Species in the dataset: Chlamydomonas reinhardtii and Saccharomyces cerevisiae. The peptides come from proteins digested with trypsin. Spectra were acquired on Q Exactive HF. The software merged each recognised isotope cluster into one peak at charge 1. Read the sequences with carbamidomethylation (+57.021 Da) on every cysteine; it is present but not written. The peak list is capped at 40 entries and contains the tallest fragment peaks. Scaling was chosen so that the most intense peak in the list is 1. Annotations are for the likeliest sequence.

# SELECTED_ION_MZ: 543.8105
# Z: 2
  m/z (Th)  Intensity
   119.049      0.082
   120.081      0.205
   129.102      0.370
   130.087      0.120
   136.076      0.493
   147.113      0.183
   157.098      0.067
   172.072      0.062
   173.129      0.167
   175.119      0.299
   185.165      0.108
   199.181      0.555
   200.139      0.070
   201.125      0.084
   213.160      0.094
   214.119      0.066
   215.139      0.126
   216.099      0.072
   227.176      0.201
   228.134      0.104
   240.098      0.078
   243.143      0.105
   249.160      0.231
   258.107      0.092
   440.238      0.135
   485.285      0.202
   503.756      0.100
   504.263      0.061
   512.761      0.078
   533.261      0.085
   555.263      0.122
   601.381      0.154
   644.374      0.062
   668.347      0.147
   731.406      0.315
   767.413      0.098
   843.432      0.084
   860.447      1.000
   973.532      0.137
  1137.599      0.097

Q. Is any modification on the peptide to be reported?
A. None to report.

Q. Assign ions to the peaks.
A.
- y1, 175.12
- a2, 199.18
- b2, 227.18
- y5, 644.37
- y6, 731.41
- y7, 860.45
- y8, 973.53

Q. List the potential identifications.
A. IIESVQIER - 0.98

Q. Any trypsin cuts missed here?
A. Zero.